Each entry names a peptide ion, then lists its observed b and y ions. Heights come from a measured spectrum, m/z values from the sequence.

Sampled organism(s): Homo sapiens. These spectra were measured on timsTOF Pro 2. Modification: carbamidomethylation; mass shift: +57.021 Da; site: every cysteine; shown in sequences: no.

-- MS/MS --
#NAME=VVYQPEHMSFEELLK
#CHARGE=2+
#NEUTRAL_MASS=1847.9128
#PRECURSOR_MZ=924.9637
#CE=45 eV
373.281 / 0.87 y3
490.266 / 0.68 b4
502.324 / 0.80 y4
716.361 / 0.60 b6
853.420 / 0.64 b7
865.467 / 0.47 y7
984.461 / 0.61 b8
1071.493 / 1.00 b9
1133.566 / 0.68 y9
1359.661 / 0.61 y11
1476.646 / 0.52 b12

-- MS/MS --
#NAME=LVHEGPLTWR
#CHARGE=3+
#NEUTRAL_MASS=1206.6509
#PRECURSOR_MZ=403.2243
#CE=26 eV
317.171 / 0.40 b6 2+
336.695 / 0.31 y5 2+
361.198 / 0.51 y2
462.246 / 1.00 y3
498.257 / 0.34 y8 2+
536.283 / 0.62 b5
547.791 / 0.23 y9 2+
575.330 / 0.28 y4
633.336 / 0.20 b6
672.383 / 0.35 y5
729.404 / 0.10 y6
746.420 / 0.26 b7
847.467 / 0.17 b8
858.447 / 0.35 y7
995.506 / 0.20 y8

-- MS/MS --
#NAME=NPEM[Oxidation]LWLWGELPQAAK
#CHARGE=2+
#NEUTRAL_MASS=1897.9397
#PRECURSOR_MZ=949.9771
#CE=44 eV
417.246 / 0.94 y4
488.181 / 0.45 b4
514.298 / 0.70 y5
601.265 / 0.83 b5
627.382 / 0.61 y6
756.425 / 0.71 y7
787.344 / 0.55 b6
813.446 / 0.93 y8
900.428 / 0.67 b7
999.526 / 1.00 y9
1086.508 / 0.82 b8
1112.610 / 0.37 y10
1143.529 / 0.15 b9
1272.572 / 0.86 b10
1298.689 / 0.41 y11
1385.656 / 0.52 b11
1411.773 / 0.36 y12

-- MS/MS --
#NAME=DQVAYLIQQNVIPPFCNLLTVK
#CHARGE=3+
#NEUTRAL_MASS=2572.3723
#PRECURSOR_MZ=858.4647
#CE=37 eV
244.093 / 0.38 b2
343.161 / 0.69 b3
414.198 / 0.93 b4
546.299 / 1.00 y9 2+
573.397 / 0.52 y5
577.262 / 0.49 b5
594.826 / 0.68 y10 2+
651.368 / 0.41 y11 2+
687.440 / 0.14 y6
690.346 / 0.36 b6
803.430 / 0.44 b7
847.471 / 0.56 y7
931.488 / 0.73 b8
942.524 / 0.71 y16 2+
1059.547 / 0.59 b9
1080.598 / 0.57 y18 2+
1091.592 / 0.19 y9
1173.590 / 0.38 b10
1188.645 / 0.80 y10
1272.658 / 0.56 b11
1301.729 / 0.38 y11

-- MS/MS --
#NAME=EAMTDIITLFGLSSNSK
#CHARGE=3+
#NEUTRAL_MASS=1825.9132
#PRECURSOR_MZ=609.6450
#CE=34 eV
348.188 / 0.19 y3
433.175 / 0.25 b4
435.220 / 0.23 y4
522.252 / 0.35 y5
527.282 / 0.23 y10 2+
548.202 / 0.22 b5
635.336 / 0.35 y6
661.286 / 0.32 b6
692.357 / 0.49 y7
774.370 / 0.18 b7
839.426 / 1.00 y8
875.418 / 0.19 b8
952.510 / 0.21 y9
988.502 / 0.21 b9
1053.557 / 0.12 y10
1166.642 / 0.22 y11
1192.592 / 0.07 b11